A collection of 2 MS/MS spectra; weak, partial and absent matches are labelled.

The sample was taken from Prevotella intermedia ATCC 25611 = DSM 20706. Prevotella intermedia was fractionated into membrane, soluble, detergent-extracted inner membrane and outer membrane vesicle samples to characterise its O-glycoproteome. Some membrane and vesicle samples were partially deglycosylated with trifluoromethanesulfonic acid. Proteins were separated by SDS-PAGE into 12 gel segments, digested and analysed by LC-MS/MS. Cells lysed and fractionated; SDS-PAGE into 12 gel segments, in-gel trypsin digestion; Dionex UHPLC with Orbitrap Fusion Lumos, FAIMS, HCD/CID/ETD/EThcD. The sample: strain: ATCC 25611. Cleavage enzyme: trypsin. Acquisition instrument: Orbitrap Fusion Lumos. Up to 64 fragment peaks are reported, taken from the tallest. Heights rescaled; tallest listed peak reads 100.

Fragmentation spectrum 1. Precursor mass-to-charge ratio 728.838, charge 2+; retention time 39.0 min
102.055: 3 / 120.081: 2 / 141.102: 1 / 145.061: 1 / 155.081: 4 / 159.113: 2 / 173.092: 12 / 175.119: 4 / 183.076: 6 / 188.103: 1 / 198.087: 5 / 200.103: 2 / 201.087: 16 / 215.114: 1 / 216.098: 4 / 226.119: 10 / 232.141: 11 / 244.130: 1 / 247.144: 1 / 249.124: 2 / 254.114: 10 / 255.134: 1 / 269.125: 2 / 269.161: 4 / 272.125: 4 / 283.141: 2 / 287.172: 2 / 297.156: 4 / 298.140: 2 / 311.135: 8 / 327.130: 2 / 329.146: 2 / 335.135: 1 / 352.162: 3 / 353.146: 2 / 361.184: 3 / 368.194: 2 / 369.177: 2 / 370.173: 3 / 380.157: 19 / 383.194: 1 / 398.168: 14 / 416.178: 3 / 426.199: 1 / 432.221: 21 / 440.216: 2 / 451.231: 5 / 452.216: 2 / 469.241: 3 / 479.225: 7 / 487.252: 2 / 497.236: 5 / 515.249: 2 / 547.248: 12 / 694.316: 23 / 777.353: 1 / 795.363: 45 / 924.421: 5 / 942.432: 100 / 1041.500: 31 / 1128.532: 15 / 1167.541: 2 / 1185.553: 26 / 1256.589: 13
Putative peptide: EAAGSVFTFDAEGR
Match probability: 0.75
Assigned peaks: 102.06 is a(1) | 120.08 is imm F | 145.06 is GS internal | 173.09 is a(2) | 175.12 is y(1) | 183.08 is b(2)-H2O | 198.09 is AGS-H2O internal | 200.10 is AAG internal | 201.09 is b(2) | 215.11 is y(2)-NH3 | 216.10 is AGS internal | 232.14 is y(2) | 244.13 is a(3) | 247.14 is VF internal | 249.12 is FT internal | 254.11 is b(3)-H2O | 272.13 is b(3) | 311.14 is b(4)-H2O | 329.15 is b(4) | 361.18 is y(3) | 398.17 is b(5)-H2O | 416.18 is b(5) | 432.22 is y(4) | 487.25 is a(6) | 497.24 is b(6)-H2O | 515.25 is b(6) | 547.25 is y(5) | 694.32 is y(6) | 777.35 is y(7)-H2O | 795.36 is y(7) | 924.42 is y(8)-H2O | 942.43 is y(8) | 1041.50 is y(9) | 1128.53 is y(10) | 1167.54 is y(11)-H2O | 1185.55 is y(11) | 1256.59 is y(12)

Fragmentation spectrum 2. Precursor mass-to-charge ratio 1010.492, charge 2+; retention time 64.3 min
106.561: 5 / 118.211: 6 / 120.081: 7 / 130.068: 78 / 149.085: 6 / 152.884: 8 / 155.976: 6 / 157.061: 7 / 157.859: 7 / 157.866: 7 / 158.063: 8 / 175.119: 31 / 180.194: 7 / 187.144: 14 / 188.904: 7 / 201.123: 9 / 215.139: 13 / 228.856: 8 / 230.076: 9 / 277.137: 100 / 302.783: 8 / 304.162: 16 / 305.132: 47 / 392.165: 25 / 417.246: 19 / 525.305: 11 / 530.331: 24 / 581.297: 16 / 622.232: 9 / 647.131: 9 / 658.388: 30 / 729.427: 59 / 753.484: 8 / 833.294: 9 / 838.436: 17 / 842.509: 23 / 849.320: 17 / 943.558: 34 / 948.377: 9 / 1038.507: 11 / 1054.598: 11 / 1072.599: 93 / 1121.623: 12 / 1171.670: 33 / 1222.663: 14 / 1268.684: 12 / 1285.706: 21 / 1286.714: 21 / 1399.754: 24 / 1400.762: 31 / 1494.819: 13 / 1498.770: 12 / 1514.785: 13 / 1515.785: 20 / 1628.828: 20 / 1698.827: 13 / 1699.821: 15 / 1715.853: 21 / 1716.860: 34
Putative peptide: (+26)-MFSNDNNVETLAQLIER
Match probability: 0.45
Runners-up: (+26)-MFSNDNNVETLAQIIER (confidence 0.45)
Assigned peaks for the first candidate: 120.08 is imm F | 130.07 is a(1) | 158.06 is b(1) | 175.12 is y(1) | 187.14 is TL-CO internal | 215.14 is TL internal | 230.08 is ND internal | 277.14 is a(2) | 304.16 is y(2) | 305.13 is b(2) | 392.17 is b(3) | 417.25 is y(3) | 530.33 is y(4) | 658.39 is y(5) | 729.43 is y(6) | 842.51 is y(7) | 849.32 is b(7) | 943.56 is y(8) | 1054.60 is y(9)-H2O | 1072.60 is y(9) | 1171.67 is y(10) | 1268.68 is y(11)-NH3 | 1285.71 is y(11) | 1286.71 is y(11) isotope | 1399.75 is y(12) | 1400.76 is y(12) isotope | 1514.79 is y(13) | 1515.79 is y(13) isotope | 1628.83 is y(14) | 1698.83 is b(15)-H2O | 1699.82 is b(15)-H2O isotope | 1715.85 is y(15) | 1716.86 is y(15) isotope